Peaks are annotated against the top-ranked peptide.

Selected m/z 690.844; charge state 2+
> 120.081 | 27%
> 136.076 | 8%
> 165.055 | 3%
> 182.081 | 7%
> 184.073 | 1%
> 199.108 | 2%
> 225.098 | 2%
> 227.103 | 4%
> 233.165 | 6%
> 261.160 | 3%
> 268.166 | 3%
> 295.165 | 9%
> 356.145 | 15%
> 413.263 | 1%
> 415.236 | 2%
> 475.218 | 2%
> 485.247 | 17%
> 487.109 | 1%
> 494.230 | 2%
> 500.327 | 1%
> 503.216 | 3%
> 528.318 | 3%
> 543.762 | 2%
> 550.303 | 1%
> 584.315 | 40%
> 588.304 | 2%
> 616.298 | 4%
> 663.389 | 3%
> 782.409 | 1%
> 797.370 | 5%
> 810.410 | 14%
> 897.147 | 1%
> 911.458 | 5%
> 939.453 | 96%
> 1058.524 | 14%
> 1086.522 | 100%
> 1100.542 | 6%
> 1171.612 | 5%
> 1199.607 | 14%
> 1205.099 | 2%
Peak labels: y1 +Y at 182.08, y2 +L at 295.17, y6 at 797.37, b4 at 485.25, b5 +V at 584.32, b7 +PE at 810.41, b8 +E at 939.45, b9 +F at 1086.52, b9²⁺ at 543.76, b10 +L at 1199.61, a8 at 911.46, a9 at 1058.52, a10 at 1171.61, internal PE-CO at 199.11, internal PE at 227.10, internal FL-CO at 233.17, internal FL at 261.16, internal PEE at 356.15, internal PEEF at 503.22, internal PEEFL at 616.30, immonium F at 120.08, immonium Y at 136.08
Proposed sequence: RVNDVPEEFLY, 0.99
Modifications: none
Monoisotopic mass: 1379.6721 Da
Matched intensity: 91%
Cleavages seen: 6 of 10
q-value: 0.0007
Measured neutral mass: 1379.673 Da
Order not fixed by the main ion series: R1-D4, P6-E7

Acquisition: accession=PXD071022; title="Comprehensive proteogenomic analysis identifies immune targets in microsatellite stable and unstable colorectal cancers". The sample originates from Homo sapiens. Experimental condition: material: primary tumor tissue (colon); clinical group: colorectal adenocarcinoma; extract: HLA class I peptides (W6/32 immunoprecipitation). Enzyme field: none; sample not digested. The spectra were recorded on Orbitrap Ascend.